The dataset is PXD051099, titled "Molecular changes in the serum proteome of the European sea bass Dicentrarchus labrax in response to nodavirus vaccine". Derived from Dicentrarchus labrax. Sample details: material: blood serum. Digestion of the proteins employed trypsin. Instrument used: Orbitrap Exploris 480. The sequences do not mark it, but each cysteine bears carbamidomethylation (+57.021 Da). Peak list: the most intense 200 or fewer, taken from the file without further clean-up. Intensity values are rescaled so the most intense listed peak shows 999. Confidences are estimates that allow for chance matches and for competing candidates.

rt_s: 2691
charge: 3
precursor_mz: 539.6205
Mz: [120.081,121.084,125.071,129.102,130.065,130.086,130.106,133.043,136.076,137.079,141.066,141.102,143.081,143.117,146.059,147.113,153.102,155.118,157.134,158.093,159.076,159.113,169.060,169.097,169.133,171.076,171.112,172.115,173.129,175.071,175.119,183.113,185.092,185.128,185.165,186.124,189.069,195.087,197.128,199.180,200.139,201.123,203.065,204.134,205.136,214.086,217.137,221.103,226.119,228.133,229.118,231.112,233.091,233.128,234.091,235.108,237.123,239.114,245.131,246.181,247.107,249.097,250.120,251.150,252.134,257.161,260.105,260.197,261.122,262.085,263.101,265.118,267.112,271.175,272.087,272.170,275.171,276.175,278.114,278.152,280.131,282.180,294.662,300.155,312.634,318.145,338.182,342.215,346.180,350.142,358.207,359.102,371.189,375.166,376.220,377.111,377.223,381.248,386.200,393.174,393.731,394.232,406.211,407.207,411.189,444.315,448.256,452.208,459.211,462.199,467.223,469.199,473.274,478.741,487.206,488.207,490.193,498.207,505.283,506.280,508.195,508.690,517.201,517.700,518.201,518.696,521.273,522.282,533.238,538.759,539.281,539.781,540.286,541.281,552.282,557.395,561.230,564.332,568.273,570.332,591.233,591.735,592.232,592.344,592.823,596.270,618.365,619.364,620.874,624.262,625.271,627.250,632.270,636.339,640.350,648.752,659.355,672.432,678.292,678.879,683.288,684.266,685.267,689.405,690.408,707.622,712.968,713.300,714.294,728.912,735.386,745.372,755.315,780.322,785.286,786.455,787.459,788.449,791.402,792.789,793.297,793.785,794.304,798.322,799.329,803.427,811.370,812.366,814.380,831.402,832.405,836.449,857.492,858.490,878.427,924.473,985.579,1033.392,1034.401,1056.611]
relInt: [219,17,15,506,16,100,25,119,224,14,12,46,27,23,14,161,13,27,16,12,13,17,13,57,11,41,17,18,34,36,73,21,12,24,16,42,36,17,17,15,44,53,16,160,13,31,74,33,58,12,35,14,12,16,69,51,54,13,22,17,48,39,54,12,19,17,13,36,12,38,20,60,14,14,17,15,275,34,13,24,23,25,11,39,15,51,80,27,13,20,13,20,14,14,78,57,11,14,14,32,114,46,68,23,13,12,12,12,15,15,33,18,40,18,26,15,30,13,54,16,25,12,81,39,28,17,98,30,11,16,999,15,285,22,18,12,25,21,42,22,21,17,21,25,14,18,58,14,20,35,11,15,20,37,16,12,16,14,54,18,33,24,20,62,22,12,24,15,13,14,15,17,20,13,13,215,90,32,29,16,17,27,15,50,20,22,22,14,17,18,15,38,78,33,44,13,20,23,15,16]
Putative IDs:
1. CTDLAAKAPAIVCVK, 99%
Mods: only the fixed ones | Chemical formula: C69H121N19O21S2 | Backbone bonds with an ion: 14 of 14 | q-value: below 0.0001 | Observed mass: 1615.840 Da
Peak assignments:
y1-18: 129.102
y1-17: 130.086
y1-18 13C: 130.106
a1: 133.043
y1: 147.113
a2: 234.091
y2: 246.181
b2: 262.085
internal-AAK: 271.175
internal-PAI: 282.180
internal-DLA: 300.155
internal-AAKA: 342.215
b3-18: 359.102
internal-DLAA: 371.189
b3: 377.111
internal-PAIV: 381.248
y7^2: 393.731
y7^2 13C: 394.232
y3: 406.211
a4: 462.199
b4: 490.193
y4: 505.283
a5: 533.238
internal-PAIVC: 541.281
b5: 561.230
y11^2: 564.332
y5: 618.365
y5 13C: 619.364
y12^2: 620.874
b6: 632.270
internal-PAIVCV: 640.350
y6: 689.405
y6 13C: 690.408
y14^2: 728.912
y7: 786.455
y7 13C: 787.459
b8-17: 814.380
b8: 831.402
b8 13C: 832.405
y8: 857.492
y8 13C: 858.490
y9: 985.579
y10: 1056.611